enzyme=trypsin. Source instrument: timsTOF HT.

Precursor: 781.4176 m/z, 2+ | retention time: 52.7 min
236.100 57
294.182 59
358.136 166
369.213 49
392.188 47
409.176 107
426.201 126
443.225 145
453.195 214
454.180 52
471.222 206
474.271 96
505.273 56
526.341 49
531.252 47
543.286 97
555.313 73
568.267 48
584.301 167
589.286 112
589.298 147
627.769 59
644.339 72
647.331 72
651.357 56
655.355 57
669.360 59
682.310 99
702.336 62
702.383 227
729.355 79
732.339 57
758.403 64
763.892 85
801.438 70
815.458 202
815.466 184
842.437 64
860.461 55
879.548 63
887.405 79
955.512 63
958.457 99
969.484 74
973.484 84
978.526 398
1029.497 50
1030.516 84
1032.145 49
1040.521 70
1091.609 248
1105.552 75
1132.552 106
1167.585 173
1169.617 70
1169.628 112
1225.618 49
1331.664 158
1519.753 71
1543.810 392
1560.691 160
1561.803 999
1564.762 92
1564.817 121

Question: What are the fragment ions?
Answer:
mz,ion
474.271,y_4
589.298,y_5
702.383,y_6
815.466,y_7
978.526,y_8
1091.609,y_9
358.136,b_3
471.222,b_4
584.301,b_5
860.461,b_7
651.357,y_11-17^2
729.355,b_6-18
842.437,b_7-18
955.512,b_8-18
1169.617,b_10-18
443.225,a_4

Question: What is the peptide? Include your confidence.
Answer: QDNILYLIDVNNK (0.99)

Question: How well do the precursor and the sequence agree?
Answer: We calculate m/z 781.4147, so the error is +3.8 ppm.

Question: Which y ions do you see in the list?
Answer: y4, y5, y6, y7, y8 and y9.

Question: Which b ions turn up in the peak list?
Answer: b3, b4, b5 and b7.